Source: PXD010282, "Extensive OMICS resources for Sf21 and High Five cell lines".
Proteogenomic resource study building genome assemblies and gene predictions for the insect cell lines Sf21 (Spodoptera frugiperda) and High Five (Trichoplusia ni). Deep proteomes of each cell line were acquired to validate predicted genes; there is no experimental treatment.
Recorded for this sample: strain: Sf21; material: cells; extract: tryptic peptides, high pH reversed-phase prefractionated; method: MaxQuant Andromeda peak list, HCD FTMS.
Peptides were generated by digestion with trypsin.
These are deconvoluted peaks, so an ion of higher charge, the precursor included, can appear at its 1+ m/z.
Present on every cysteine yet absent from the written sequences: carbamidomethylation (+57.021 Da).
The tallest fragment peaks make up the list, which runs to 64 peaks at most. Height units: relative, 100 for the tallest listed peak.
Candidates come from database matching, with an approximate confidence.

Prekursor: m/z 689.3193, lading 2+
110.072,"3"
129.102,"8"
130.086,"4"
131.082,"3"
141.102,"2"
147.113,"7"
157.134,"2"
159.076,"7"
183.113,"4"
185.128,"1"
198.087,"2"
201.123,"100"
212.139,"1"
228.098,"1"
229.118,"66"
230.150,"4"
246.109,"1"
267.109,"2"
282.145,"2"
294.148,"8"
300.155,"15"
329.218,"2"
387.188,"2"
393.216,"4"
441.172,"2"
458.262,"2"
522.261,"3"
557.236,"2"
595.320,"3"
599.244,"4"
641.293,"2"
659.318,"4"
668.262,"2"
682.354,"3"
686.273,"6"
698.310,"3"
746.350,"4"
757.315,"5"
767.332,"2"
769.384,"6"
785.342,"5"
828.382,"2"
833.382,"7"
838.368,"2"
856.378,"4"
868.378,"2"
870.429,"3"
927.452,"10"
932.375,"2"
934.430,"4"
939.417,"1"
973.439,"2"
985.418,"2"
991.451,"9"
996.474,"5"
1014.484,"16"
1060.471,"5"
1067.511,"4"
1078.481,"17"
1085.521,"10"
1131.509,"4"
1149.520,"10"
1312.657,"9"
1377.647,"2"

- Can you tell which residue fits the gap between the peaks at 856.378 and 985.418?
  The spacing of 129.040 matches glutamate (E), whose residue mass is 129.043.

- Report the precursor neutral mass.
  1376.624 Da; that is (m/z − 1.00728) times 2.

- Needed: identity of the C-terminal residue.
  That is lysine (K).

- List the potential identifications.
  DLASGTSSHEVM[Oxidation]K (confident)

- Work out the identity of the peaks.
  y1 147.11
y2 294.15
y3 393.22
y4 522.26
y5 659.32
y6 746.35
y7 833.38
y8 934.43
y9 991.45
y10 1078.48
y11 1149.52
b2 229.12
b3 300.16
b4 387.19
b9 856.38
b10 985.42
y1-18 129.10
y1-17 130.09
y2-64 230.15
y3-64 329.22
y4-64 458.26
y5-64 595.32
y6-64 682.35
y7-64 769.38
y8-64 870.43
y9-64 927.45
y9-18 973.44
y10-64 1014.48
y10-18 1060.47
y11-64 1085.52
y11-18 1131.51
b3-18 282.15
b9-18 838.37
a2 201.12
a9 828.38
int(AS-28) 131.08
int(LA-28) 157.13
int(AS) 159.08
int(LA) 185.13
int(SGT-18) 228.10
int(SGT) 246.11
int(HE) 267.11
int(SSHE) 441.17
imm. H 110.07

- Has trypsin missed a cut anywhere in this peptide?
  Missed cleavages: none.